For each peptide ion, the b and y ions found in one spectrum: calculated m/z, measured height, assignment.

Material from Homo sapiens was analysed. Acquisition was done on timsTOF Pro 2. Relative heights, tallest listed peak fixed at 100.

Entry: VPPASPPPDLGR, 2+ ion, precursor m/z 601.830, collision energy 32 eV
549.303	61	b6
751.410	63	y7
858.436	99	b9
909.479	86	y9
1006.532	100	y10

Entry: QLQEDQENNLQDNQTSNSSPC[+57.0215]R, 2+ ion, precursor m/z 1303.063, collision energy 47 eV
432.202	71	y3
499.251	64	b4
519.234	68	y4
606.266	69	y5
720.309	100	y6
1099.465	35	b9

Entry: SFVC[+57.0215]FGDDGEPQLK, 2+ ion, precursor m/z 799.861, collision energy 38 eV
235.108	100	b2
334.176	64	b3
388.255	50	y3
485.308	60	y4
494.207	42	b4
671.372	36	y6
901.426	70	y8
958.448	56	y9
1105.516	38	y10
1265.547	25	y11

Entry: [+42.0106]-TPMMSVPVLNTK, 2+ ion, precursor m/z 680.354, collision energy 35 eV
503.199	40	b4
574.356	29	y5
671.409	100	y6
689.300	19	b6
770.477	17	y7
786.352	35	b7
857.509	39	y8
1119.590	26	y10

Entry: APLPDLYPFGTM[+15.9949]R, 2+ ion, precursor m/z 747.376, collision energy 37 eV
282.181	45	b3
423.202	41	y3
494.261	38	b5
607.345	34	b6
627.292	19	y5
724.345	100	y6
770.408	34	b7
887.408	40	y7
1000.492	34	y8
1115.519	36	y9
1212.572	34	y10
1325.656	41	y11

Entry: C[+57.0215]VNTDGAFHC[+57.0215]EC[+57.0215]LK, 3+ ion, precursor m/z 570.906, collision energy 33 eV
260.106	53	b2
260.197	36	y2
374.149	76	b3
420.228	36	y3
423.683	48	y6^2
497.218	35	y7^2
549.270	53	y4
561.247	39	y9^2
618.760	48	y10^2
646.245	81	b11^2
669.284	38	y11^2
709.301	100	y5
718.282	8	b7
726.306	83	y12^2
775.840	38	y13^2
846.360	29	y6
865.351	46	b8
993.428	14	y7
1002.410	20	b9
1121.487	34	y9
1236.514	20	y10

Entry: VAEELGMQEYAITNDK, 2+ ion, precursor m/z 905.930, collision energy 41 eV
429.198	100	b4
477.230	76	y4
542.282	70	b5
590.314	87	y5
599.304	68	b6
661.352	41	y6
953.457	35	y8
1081.516	45	y9
1150.509	71	b10
1269.578	39	y11

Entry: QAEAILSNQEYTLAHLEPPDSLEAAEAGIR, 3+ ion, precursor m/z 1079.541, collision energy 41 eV
400.183	89	b4
513.267	100	b5
626.351	56	b6
663.338	54	y13^2
955.484	18	b9
956.476	99	b17^2
1306.135	28	y24^2
1325.670	17	y13
1454.712	27	y14